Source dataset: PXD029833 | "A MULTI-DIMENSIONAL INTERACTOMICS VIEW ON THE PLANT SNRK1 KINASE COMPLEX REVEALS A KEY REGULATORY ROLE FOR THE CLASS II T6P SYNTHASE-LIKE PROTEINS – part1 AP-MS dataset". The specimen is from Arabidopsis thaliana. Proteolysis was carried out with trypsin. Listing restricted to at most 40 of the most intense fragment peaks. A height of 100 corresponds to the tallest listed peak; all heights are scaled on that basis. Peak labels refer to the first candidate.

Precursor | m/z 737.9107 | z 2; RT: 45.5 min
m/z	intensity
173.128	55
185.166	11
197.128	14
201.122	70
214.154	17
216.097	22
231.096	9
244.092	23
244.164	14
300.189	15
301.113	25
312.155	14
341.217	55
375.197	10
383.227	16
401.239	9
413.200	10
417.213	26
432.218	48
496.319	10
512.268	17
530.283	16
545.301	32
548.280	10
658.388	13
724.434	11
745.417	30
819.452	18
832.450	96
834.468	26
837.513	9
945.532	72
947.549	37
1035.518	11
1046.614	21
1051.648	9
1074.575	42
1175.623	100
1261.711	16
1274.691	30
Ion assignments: 375.197 = y4, 432.218 = y5, 545.301 = y6, 658.388 = y7, 745.417 = y8, 832.450 = y9, 945.532 = y10, 1074.575 = y11, 1175.623 = y12, 1274.691 = y13, 201.122 = b2, 300.189 = b3, 401.239 = b4, 530.283 = b5, 383.227 = b4-H2O, 512.268 = b5-H2O, 173.128 = a2, 231.096 = int. TE, 341.217 = int. LIGG
Putative IDs: {"SLVTEISSLIGGGNK": "99%"}
Modifications: none; Theoretical neutral mass: 1473.8039 Da; Mass error: +2.0 ppm; Explained intensity: 67%; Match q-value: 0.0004; Observed mass: 1473.807 Da; Stretches of unproven order: S1-L2, G12-K15